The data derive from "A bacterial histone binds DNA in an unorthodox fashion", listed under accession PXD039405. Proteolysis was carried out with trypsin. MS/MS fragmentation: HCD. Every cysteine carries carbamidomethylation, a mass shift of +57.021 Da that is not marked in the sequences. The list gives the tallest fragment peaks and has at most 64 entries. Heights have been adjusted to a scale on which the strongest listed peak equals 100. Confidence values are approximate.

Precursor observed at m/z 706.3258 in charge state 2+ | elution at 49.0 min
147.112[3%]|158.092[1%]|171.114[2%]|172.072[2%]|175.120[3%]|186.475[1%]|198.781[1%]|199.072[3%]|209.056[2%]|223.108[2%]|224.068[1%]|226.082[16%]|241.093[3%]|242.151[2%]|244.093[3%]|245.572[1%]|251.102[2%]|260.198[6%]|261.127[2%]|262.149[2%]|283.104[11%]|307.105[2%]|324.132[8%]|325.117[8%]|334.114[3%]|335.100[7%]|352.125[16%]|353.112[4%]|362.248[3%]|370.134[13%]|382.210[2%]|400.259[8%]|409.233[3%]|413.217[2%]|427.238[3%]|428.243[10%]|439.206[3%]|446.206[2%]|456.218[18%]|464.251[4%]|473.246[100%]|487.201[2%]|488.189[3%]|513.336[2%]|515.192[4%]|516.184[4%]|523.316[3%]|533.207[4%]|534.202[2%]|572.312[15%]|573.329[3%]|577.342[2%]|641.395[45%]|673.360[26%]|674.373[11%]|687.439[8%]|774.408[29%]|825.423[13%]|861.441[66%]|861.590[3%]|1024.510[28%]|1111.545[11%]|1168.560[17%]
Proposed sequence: ENGSYSTTVPNSR
Estimated confidence: 99%
Formula: C57H90N18O24
Share of listed intensity explained: 63%
Backbone bonds with an ion: 10 of 12
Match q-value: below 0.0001
Protein: Uncharacterized protein (B9G79_00800, A0A1Z3N400)
Residues: 394-406
Neutral mass: 1410.637 Da
Stretches of unproven order: E1-N2, P10-N11
Peaks accounted for: {"473.246": "y4", "861.441": "y8", "774.408": "y7", "1024.510": "y9", "673.360": "y6", "456.218": "y4-NH3", "1168.560": "y11", "226.082": "b2-H2O", "572.312": "y5", "370.134": "b4-H2O", "283.104": "b3-H2O", "1111.545": "y10", "533.207": "b5-H2O", "175.120": "y1", "244.093": "b2", "251.102": "SY internal", "172.072": "NG internal", "262.149": "y2", "223.108": "SY-CO internal", "158.092": "y1-NH3"}